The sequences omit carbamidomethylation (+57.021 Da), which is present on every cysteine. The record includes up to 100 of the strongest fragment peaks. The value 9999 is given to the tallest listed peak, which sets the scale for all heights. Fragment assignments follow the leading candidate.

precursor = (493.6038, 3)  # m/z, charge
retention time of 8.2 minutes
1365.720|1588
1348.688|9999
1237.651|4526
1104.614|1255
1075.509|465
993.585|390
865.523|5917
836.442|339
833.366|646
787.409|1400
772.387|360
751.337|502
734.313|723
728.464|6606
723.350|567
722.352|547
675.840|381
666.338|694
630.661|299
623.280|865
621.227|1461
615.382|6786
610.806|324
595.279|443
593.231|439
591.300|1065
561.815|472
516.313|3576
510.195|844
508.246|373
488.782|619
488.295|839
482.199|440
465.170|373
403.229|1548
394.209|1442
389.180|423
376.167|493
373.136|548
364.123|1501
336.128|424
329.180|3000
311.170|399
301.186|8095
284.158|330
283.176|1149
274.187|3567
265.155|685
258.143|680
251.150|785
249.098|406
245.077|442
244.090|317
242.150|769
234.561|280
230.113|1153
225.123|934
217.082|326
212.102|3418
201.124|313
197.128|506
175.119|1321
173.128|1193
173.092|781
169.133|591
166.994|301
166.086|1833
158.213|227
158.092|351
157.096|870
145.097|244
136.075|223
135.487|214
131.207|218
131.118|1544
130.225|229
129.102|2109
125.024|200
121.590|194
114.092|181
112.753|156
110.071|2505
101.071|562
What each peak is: 101.071 Imm-Q; 110.071 Imm-H; 158.092 y(1)-NH3; 175.119 y(1); 217.082 DE-CO internal; 225.123 b(2)-NH3; 242.150 b(2); 244.090 QD internal; 245.077 DE internal; 251.150 HL internal; 274.187 y(2); 329.180 a(3); 373.136 QDE internal; 376.167 b(6)^2+; 403.229 y(3); 488.295 y(8)-H2O^2+; 488.782 y(8)-NH3^2+; 510.195 DEQH internal; 516.313 y(4); 561.815 y(9)^2+; 615.382 y(5); 728.464 y(6); 734.313 b(6)-NH3; 751.337 b(6); 865.523 y(7); 993.585 y(8); 1104.614 y(9)-H2O; 1237.651 y(10); 1348.688 y(11)-NH3; 1365.720 y(11)
Possible sequences: {"IQDEQHLVIEVR": "99%"}
Mass error: +0.5 ppm
Cleavages seen: 11 of 11
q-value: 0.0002
Measured neutral mass: 1477.790 Da

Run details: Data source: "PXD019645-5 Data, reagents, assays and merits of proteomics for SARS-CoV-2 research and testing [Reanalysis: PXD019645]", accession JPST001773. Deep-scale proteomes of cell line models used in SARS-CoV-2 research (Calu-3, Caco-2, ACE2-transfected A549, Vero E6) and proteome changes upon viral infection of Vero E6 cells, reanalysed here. The protease used was trypsin. Instrument | Orbitrap Fusion Lumos.